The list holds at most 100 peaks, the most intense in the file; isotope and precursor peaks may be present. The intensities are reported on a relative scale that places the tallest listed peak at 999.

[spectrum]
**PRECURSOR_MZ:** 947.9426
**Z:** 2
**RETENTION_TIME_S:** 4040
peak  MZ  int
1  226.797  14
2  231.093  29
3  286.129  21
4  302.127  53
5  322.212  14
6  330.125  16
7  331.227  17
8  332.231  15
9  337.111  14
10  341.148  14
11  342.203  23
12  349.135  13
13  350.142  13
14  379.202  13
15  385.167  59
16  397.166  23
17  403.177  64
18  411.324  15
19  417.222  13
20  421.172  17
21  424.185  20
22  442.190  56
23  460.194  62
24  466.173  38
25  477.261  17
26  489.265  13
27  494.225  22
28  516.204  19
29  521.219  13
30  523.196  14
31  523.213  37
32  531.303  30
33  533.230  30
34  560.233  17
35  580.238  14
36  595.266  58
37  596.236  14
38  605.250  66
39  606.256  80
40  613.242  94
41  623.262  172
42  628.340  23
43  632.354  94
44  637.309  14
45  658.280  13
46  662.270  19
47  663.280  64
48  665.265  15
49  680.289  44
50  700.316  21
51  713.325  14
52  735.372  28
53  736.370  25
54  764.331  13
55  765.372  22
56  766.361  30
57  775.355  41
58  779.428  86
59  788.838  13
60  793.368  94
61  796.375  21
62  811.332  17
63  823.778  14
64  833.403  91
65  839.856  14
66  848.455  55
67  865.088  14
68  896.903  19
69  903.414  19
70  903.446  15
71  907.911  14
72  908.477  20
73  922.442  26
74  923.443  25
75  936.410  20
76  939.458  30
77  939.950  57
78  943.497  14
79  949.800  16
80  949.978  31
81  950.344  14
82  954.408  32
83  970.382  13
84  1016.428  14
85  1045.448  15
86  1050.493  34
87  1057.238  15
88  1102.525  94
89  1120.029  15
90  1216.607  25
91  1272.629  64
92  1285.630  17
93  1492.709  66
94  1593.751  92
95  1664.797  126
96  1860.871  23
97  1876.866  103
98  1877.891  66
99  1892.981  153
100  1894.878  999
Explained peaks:
y(6) 735.37
y(11) 1272.63
y(13) 1492.71
y(14) 1593.75
y(15) 1664.80
b(2) 231.09
b(4) 403.18
b(5) 460.19
b(6) 623.26
b(7) 680.29
b(4)-H2O 385.17
b(5)-H2O 442.19
b(6)-H2O 605.25
b(7)-H2O 662.27
a(6) 595.27
p 1894.88
y(6) 13C 736.37
Sequence: TEATGYGAVYFAEQM[Oxidation]LK, 90%
Modifications: oxidation on M15
Theoretical neutral mass: 1893.8819 Da
Precursor mass error: -5.9 ppm
Explained intensity: 45%
Backbone bonds with an ion: 7 of 16
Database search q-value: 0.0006
Neutral mass: 1893.871 Da
Order not shown by the fragments: T1-E2, A8-F11, A12-K17

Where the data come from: Proteolysis was carried out with trypsin.